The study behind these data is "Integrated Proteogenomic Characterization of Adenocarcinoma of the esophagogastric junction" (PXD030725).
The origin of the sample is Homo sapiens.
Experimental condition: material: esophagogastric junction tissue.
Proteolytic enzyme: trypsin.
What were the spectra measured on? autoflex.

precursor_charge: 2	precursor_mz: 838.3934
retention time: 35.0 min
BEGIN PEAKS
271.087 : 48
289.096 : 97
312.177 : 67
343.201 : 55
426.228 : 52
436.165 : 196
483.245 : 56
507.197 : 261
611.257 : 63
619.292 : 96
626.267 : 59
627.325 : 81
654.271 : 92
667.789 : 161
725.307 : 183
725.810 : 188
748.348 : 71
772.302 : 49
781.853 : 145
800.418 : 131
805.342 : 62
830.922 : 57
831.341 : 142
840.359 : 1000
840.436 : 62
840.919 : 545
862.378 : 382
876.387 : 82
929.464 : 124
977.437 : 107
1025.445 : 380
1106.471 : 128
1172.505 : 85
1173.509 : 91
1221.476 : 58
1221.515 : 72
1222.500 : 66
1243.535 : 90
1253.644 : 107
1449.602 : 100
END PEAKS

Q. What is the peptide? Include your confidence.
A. LLDIDETEYHADGGK
Reliability: 99%

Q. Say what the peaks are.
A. y13²⁺ isotope 725.810; y13²⁺ 725.307; y12²⁺ 667.789; y14²⁺ 781.853; b7 800.418; y10 1106.471; b8 929.464; y9 977.437; y13 1449.602; y8 876.387; y11 1221.515; y11²⁺ 611.257

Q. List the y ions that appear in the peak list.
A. y8, y9, y10, y11, y12, y13 and y14.